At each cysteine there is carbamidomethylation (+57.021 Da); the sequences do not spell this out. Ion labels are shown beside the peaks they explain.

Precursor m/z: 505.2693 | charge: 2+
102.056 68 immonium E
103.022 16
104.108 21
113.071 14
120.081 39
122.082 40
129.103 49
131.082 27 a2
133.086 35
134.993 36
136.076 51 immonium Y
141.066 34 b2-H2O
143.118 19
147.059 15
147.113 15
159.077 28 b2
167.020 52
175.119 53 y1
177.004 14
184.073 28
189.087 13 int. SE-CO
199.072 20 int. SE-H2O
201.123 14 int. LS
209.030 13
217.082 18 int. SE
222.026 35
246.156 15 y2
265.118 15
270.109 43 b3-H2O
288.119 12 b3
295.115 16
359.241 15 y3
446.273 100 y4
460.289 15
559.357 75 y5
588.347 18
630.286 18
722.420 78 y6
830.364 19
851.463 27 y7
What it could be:
1. ASEYLSLAR (almost certain)
PTMs: none | Molecular formula: C44H72N12O15 | Calculated mass: 1008.5240 Da | Mass error: +0.0 ppm | Backbone bonds with an ion: 7 of 8
Probably mixed in: RASDAEAEVQALTR/3 at m/z 506.26, with y4 460.289, y5 588.347, b6 630.286, b8 830.364

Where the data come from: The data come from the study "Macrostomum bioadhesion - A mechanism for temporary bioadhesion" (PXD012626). The origin of the sample is Macrostomum lignano. Sample conditions: strain: DV1. Digestion was done with trypsin. The spectra come from Q Exactive, and fragmentation was by HCD.